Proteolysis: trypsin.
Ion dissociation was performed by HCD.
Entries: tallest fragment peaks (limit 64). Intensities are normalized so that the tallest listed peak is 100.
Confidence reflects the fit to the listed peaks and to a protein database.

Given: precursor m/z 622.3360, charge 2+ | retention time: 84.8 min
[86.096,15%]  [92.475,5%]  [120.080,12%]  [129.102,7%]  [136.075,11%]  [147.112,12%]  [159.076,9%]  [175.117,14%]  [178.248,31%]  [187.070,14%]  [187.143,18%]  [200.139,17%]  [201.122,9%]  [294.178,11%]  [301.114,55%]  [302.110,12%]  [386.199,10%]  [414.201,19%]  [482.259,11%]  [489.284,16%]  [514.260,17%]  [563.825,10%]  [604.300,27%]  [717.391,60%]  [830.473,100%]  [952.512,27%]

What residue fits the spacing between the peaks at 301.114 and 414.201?
Observed difference: 113.087. Matching residue: leucine or isoleucine (L/I). Residue mass: 113.084.

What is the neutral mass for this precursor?
Mass (neutral) 1242.657 Da, computed as (m/z − 1.00728) × 2.

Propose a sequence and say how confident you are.
DANILIDTVNR (very high)

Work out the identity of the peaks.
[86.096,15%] [imm L/I]  [92.475,5%] [unknown]  [120.080,12%] [unknown]  [129.102,7%] [unknown]  [136.075,11%] [unknown]  [147.112,12%] [unknown]  [159.076,9%] [a2]  [175.117,14%] [y1]  [178.248,31%] [unknown]  [187.070,14%] [b2]  [187.143,18%] [unknown]  [200.139,17%] [unknown]  [201.122,9%] [internal-TV]  [294.178,11%] [unknown]  [301.114,55%] [b3]  [302.110,12%] [unknown]  [386.199,10%] [unknown]  [414.201,19%] [b4]  [482.259,11%] [unknown]  [489.284,16%] [y4]  [514.260,17%] [unknown]  [563.825,10%] [unknown]  [604.300,27%] [y5]  [717.391,60%] [y6]  [830.473,100%] [y7]  [952.512,27%] [unknown]